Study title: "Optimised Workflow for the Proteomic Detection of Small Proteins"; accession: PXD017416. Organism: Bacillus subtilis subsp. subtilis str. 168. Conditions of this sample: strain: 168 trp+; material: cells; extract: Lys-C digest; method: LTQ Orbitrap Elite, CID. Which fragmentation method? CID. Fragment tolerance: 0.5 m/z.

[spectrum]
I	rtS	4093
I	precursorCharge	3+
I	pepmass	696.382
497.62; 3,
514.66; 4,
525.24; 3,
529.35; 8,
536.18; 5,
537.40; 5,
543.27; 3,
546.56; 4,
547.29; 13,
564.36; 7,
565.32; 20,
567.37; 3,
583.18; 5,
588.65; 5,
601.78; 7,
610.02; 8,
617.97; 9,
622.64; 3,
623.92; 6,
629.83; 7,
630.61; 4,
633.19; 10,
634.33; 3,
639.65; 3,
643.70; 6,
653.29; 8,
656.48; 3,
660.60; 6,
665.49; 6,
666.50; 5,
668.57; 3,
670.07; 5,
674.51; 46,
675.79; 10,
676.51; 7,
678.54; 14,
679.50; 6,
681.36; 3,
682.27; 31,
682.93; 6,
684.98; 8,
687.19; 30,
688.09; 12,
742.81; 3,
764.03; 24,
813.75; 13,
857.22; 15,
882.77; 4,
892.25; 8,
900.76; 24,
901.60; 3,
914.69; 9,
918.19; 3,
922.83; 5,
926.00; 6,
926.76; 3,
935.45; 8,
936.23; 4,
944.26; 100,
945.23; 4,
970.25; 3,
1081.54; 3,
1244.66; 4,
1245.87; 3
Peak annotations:
ion	m/z
y12++	633.19
y14++	764.03
y15++	813.75
y16++	857.22
y17++	900.76
y18++	944.26
b10++	547.29
b6-H2O	543.27
y7 or y13++	682.27
Potential peptides:
1. SLSSSVYVVK[Carbamyl]AQIHAGGRGK	0.70
2. SLSSSVYVVKAQIHAGGRGK[Carbamyl]	0.15
The doubt is over which residue is modified.
Organism: Bacillus subtilis
Observed mass: 2086.124 Da